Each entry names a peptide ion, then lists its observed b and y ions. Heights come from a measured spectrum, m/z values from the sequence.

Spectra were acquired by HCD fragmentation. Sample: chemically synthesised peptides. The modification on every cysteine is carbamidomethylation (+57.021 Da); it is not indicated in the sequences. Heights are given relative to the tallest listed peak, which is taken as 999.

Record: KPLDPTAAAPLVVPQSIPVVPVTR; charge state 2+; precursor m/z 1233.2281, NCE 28
175.119 150 y1
339.239 100 b3
454.266 999 b4
472.288 400 y4
652.366 100 b6
723.404 150 b7
767.477 599 y7
794.441 390 b8
865.478 979 b9
962.531 80 b10
1006.599 80 y20(2+)
1075.615 80 b11
1174.683 200 b12
1192.705 759 y11
1273.751 350 b13
1291.773 390 y12
1390.842 80 y13
1600.979 839 y15
1672.016 220 y16
1698.979 170 b17
1743.053 120 y17

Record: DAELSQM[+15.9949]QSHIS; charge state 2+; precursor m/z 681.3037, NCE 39
106.050 11 y1
110.071 144 imm. H
187.071 999 b2
219.134 33 y2
316.114 621 b3
356.193 200 y3
429.198 33 b4
443.225 133 y4
516.230 11 b5
571.283 55 y5
718.319 78 y6
846.377 11 y7
933.409 89 y8
1046.494 22 y9

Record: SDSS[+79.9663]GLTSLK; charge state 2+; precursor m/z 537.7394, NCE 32
147.113 410 y1
203.066 999 b2
260.197 220 y2
290.098 50 b3
347.229 380 y3
448.277 639 y4
561.361 170 y5
618.382 380 y6
785.380 170 y7
872.412 110 y8
987.439 20 y9

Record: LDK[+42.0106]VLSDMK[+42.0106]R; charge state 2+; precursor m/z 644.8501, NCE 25
175.119 70 y1
229.118 30 b2
345.224 40 y2
399.224 629 b3
476.265 90 y3
498.292 380 b4
530.795 300 y8(2+)
588.308 90 y9(2+)
591.292 160 y4
611.376 160 b5
678.324 639 y5
698.408 30 b6
791.408 999 y6
813.435 20 b7
890.476 410 y7
1060.582 60 y8
1114.581 20 b9
1175.609 30 y9